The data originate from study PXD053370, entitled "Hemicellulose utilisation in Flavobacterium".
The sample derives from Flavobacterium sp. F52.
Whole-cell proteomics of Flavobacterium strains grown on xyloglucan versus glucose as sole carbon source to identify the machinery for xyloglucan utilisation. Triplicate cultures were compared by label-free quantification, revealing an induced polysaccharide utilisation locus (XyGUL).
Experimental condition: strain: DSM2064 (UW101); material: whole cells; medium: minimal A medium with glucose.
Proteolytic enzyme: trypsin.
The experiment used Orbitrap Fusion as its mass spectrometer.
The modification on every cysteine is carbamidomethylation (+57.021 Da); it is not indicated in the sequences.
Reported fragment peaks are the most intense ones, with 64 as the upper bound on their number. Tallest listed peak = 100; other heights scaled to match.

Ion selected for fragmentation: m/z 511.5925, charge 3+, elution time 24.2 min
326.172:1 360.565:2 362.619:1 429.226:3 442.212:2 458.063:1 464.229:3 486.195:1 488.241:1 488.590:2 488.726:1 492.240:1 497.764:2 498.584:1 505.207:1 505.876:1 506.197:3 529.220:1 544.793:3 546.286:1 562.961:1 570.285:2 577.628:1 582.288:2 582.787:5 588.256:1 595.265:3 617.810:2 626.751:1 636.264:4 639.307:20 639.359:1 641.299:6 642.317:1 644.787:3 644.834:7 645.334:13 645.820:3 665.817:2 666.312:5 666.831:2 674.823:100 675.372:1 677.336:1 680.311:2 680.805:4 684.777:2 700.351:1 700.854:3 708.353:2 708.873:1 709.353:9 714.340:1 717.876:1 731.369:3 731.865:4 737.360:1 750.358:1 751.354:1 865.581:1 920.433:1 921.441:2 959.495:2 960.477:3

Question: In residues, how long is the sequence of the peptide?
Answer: 14 amino acid residues.

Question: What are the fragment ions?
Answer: 464.229 (y4), 595.265 (y5), 708.353 (y6), 920.433 (y8), 582.288 (y10++), 639.307 (y11++), 674.823 (y12++), 731.369 (y13++), 665.817 (y12-H2O++), 666.312 (y12-NH3++), 642.317 (b12-H2O++), 326.172 (int PDL), 588.256 (int PDLMM), 731.865 (y13++ iso1)

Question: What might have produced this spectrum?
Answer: ALANSRPDLMMTGR
Conf.: 0.99